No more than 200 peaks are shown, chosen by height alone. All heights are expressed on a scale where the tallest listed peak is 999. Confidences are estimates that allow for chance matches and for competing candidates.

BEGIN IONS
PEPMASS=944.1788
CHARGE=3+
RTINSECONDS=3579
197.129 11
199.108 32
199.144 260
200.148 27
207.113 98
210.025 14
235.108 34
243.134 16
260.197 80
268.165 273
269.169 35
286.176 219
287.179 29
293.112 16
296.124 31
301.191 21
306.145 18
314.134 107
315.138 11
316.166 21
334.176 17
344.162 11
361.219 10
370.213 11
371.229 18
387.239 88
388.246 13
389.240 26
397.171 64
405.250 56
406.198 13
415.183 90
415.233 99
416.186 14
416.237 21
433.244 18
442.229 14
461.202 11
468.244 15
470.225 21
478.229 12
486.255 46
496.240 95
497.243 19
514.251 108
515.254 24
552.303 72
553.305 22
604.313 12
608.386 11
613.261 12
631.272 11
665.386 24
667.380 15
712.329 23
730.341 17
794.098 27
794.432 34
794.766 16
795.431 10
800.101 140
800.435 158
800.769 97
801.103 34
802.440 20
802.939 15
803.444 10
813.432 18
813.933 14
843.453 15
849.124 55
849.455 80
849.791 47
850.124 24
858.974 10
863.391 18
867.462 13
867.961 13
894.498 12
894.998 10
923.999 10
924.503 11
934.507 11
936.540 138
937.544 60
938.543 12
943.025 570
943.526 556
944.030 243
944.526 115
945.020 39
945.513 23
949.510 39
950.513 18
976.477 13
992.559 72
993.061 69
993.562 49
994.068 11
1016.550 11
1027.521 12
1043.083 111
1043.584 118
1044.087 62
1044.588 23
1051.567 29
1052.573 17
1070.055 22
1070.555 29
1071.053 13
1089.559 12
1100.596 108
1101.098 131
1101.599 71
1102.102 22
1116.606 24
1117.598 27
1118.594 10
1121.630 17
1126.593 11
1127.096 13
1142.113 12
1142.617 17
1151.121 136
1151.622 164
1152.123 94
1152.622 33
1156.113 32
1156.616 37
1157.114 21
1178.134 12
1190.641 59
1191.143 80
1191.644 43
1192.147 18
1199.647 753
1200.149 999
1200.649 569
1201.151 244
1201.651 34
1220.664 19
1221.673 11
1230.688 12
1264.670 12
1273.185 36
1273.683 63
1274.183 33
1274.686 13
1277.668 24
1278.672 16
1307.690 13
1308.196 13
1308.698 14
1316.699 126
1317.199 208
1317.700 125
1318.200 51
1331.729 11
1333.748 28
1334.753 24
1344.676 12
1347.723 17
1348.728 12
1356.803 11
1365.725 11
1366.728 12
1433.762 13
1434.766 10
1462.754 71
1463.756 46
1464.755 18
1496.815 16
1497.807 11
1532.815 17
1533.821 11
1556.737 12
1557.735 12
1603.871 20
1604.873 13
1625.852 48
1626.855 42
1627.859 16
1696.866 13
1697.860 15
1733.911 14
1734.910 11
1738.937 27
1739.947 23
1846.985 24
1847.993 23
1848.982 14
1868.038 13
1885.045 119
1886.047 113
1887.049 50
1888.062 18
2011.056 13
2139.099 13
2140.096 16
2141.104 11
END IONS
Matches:
* VVSFPTDTVPALAVRPEN(deam)SALIYELK, confident
Modifications: deamidation on N18; Elemental formula: C130H208N30O40; Intensity explained: 66%; Cleavages seen: 19 of 25; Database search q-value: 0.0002; Protein match: L-threonylcarbamoyladenylate synthase (sll1866, P74144); Location: 18-43; Organism: Synechocystis sp.; Residues the ladder does not order: A13-V14, P16-E17, S19-L21, L25-K26
Ion assignments:
mz,ion
260.197,y2
389.240,y3
552.303,y4
665.386,y5
936.540,y8
1051.567,y9
1277.668,y11
1433.762,y12
1603.871,y14
802.440,y14++
858.974,y15++
894.498,y16++
1885.045,y17
992.559,y18++
1043.083,y19++
1100.596,y20++
1151.121,y21++
1199.647,y22++
1273.185,y23++
849.124,y23+++
1316.699,y24++
199.144,b2
286.176,b3
433.244,b4
371.229,y3-H2O
934.507,y17-NH3++
1142.113,y21-H2O++
1190.641,y22-H2O++
1264.670,y23-NH3++
1307.690,y24-H2O++
268.165,b3-H2O
415.233,b4-H2O
405.250,a4
197.129,VP internal
199.108,PT internal
207.113,SF-CO internal
235.108,SF internal
243.134,EL internal
293.112,YE internal
296.124,PTD-H2O internal
314.134,PTD internal
316.166,VSF-H2O internal
334.176,VSF internal
406.198,IYE internal
415.183,PTDT internal
461.202,FPTD internal
514.251,PTDTV internal
608.386,PALAVR internal
200.148,b2 13C
269.169,b3-H2O 13C
287.179,b3 13C
315.138,PTD internal 13C
416.186,PTDT internal 13C
416.237,b4-H2O 13C
515.254,PTDTV internal 13C
553.305,y4 13C
802.939,y14++ 13C
803.444,y14++ 13C2
849.455,y23+++ 13C
849.791,y23+++ 13C2
850.124,y23+++ 13C3
894.998,y16++ 13C
937.544,y8 13C
938.543,y8 13C2
993.061,y18++ 13C
993.562,y18++ 13C2
994.068,y18++ 13C3
1043.584,y19++ 13C
1044.087,y19++ 13C2
1044.588,y19++ 13C3
1052.573,y9 13C
1101.098,y20++ 13C
1101.599,y20++ 13C2
1102.102,y20++ 13C3
1142.617,y21-H2O++ 13C
1151.622,y21++ 13C
1152.123,y21++ 13C2
1152.622,y21++ 13C3
1191.143,y22-H2O++ 13C
1191.644,y22-H2O++ 13C2
1192.147,y22-H2O++ 13C3
1200.149,y22++ 13C
1200.649,y22++ 13C2
1201.151,y22++ 13C3
1273.683,y23++ 13C
1274.183,y23++ 13C2
1274.686,y23++ 13C3
1278.672,y11 13C
1308.196,y24-H2O++ 13C
1308.698,y24-H2O++ 13C2
1317.199,y24++ 13C
1317.700,y24++ 13C2
1318.200,y24++ 13C3
1434.766,y12 13C
1604.873,y14 13C
1886.047,y17 13C
1887.049,y17 13C2
1888.062,y17 13C3

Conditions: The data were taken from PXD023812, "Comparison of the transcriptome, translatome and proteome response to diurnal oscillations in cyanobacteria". The specimen is from Synechocystis sp. PCC 6803 substr. GT-I. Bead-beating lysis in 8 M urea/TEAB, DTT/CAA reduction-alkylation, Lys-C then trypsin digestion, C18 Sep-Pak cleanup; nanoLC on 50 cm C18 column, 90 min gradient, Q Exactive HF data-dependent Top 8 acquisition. Conditions of this sample: strain: PCC 6803 substrain GT-I; material: cells; medium: BG-11; setting: turbidostat photobioreactor, artificial day-night light regime, 7% CO2. The proteins had been digested by trypsin. The instrument in this experiment was Q Exactive HF; ions were fragmented by HCD.